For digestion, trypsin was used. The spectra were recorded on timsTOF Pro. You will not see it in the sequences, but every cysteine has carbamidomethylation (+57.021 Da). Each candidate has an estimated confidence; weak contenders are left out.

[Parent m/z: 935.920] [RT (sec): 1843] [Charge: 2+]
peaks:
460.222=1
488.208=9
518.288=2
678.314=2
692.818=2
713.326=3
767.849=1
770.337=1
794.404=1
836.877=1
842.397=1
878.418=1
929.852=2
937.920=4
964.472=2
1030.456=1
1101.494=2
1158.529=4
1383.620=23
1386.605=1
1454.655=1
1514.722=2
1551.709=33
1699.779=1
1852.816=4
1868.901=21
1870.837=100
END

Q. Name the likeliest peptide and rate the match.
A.
1. N(deam)GFPAPQGPYYCGVGTGK (probable)

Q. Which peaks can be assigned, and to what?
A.
y6 518.288
y7 678.314
y10 1101.494
y13 1383.620
y14 1454.655
y15 1551.709
b5 488.208
b7 713.326
b8 770.337
b10 1030.456
y15-NH3++ 767.849

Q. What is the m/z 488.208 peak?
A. Ion: b5. m/z: 488.208. Corresponds to the first 5 residues (NGFPA), charge 1+.

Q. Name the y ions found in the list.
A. y6, y7, y10, y13, y14 and y15.

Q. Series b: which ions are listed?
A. b5, b7, b8 and b10.